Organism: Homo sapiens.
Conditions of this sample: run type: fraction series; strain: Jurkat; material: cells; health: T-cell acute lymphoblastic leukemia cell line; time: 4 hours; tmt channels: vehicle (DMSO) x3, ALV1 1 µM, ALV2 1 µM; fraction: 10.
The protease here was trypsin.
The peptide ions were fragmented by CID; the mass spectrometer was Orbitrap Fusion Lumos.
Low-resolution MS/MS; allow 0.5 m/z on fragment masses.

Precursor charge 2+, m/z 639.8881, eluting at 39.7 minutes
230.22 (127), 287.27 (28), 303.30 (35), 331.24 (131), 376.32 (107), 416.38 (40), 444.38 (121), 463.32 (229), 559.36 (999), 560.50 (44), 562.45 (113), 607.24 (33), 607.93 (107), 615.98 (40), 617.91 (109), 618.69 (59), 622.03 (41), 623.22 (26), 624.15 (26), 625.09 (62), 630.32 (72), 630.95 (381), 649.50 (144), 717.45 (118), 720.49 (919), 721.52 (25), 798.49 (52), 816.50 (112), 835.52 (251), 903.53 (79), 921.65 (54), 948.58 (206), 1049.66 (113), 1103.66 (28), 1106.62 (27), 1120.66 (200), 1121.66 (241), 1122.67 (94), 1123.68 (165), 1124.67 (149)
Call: [+229.1629]-TIDASVSK[+229.1629]
Confidence: 99%
Chemical formula: C50[13C]8H101N11[15N]2O18
Error: +1.6 ppm
Share of listed intensity explained: 71%
Backbone bonds with an ion: 7 of 7
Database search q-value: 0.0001
Source protein: Activating transcription factor 7-interacting protein 1 (ATF7IP, Q6VMQ6)
Neutral mass: 1277.762 Da
Order not shown by the fragments: none
Assigned peaks:
* 376.32 = y1
* 463.32 = y2
* 562.45 = y3
* 649.50 = y4
* 720.49 = y5
* 835.52 = y6
* 948.58 = y7
* 331.24 = b1
* 444.38 = b2
* 559.36 = b3
* 630.32 = b4
* 717.45 = b5
* 816.50 = b6
* 903.53 = b7
* 798.49 = b6-H2O
* 303.30 = a1
* 416.38 = a2
* 630.95 = prec-H2O++
* 560.50 = b3 M+1
* 721.52 = y5 M+1